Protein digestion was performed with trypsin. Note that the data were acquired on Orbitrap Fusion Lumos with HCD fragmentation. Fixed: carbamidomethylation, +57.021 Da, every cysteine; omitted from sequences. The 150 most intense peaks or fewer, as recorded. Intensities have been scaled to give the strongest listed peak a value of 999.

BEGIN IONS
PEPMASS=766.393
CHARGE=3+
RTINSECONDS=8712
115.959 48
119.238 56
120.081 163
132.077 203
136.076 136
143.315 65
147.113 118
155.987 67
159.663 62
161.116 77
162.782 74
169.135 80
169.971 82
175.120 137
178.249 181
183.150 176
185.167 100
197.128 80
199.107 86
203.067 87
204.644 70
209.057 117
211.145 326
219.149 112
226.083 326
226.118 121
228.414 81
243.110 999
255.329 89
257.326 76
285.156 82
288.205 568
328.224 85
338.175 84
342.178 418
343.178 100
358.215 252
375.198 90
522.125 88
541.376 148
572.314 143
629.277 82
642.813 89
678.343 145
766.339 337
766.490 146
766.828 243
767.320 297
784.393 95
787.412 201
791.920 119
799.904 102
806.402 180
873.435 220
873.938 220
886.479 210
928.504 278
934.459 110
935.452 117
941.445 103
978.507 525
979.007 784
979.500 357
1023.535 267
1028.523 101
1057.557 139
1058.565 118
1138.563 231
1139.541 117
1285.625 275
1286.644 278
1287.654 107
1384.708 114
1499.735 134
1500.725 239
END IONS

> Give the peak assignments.
120.081 imm. F, 169.135 internal-VP-CO, 175.120 y1, 183.150 internal-PL-CO, 197.128 internal-VP, 211.145 internal-PL, 226.083 b2-NH3, 243.110 b2, 288.205 y2, 342.178 b3, 343.178 b3 iso1, 358.215 internal-PLF, 572.314 internal-PLFVD, 787.412 y7, 799.904 y14(2+), 873.435 y15(2+), 873.938 y15(2+) iso1, 886.479 y8, 978.507 y17(2+), 979.007 y17(2+) iso1, 1023.535 y9, 1138.563 y10, 1285.625 y11, 1384.708 y12, 1499.735 y13, 1500.725 y13 iso1

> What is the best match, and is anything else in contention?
{"NQVPLFVDVFDHVQQAGDIR": 0.99}

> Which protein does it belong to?
Leucine-rich PPR motif-containing protein, mitochondrial (mma-1, Q17974), residues 436 to 455.

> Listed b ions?
b2 and b3.

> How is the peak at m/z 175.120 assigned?
Ion y1 is the peak at m/z 175.120: the last residue (R), charge 1+.

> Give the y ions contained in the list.
y1, y2, y7, y8, y9, y10, y11, y12, y13, y14, y15 and y17.